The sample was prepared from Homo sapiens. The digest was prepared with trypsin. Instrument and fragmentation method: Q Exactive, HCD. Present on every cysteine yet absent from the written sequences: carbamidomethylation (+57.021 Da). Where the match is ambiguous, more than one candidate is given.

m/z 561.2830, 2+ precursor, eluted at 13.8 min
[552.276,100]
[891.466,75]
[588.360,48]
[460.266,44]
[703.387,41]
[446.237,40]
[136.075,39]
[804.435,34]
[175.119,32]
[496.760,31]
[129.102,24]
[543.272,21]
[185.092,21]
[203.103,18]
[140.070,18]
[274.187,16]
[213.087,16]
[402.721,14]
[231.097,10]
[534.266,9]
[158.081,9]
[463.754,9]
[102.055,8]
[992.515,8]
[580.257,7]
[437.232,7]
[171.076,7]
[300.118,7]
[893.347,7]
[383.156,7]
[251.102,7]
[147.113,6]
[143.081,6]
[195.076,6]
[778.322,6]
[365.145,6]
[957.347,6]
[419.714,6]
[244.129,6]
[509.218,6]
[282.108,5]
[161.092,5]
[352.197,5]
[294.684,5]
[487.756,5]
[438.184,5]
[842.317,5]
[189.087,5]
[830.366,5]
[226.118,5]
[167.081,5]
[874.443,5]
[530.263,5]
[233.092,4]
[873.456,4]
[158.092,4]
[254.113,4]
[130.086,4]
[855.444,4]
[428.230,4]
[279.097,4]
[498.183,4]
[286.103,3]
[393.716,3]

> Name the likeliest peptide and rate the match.
ETSTDKWVR
Probability correct: 0.99

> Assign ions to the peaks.
102.055: a1, 158.092: y1-NH3, 161.092: int(TS-CO), 171.076: int(TS-H2O), 175.119: y1, 189.087: int(TS), 203.103: a2, 213.087: b2-H2O, 231.097: b2, 244.129: int(DK), 274.187: y2, 294.684: y4++, 300.118: b3-H2O, 352.197: y5++, 393.716: y6-H2O++, 402.721: y6++, 437.232: y7-H2O++, 446.237: y7++, 460.266: y3, 487.756: y8-H2O++, 496.760: y8++, 552.276: parent-H2O++, 588.360: y4, 703.387: y5, 804.435: y6, 830.366: b7-H2O, 873.456: y7-H2O, 874.443: y7-NH3, 891.466: y7, 992.515: y8
Probably mixed in: YDDM[Oxidation]AACMK/2 at m/z 560.71, with 147.113: y1, 279.097: b2, 438.184: y3, 509.218: y4, 580.257: y5, 842.317: y7, 957.347: y8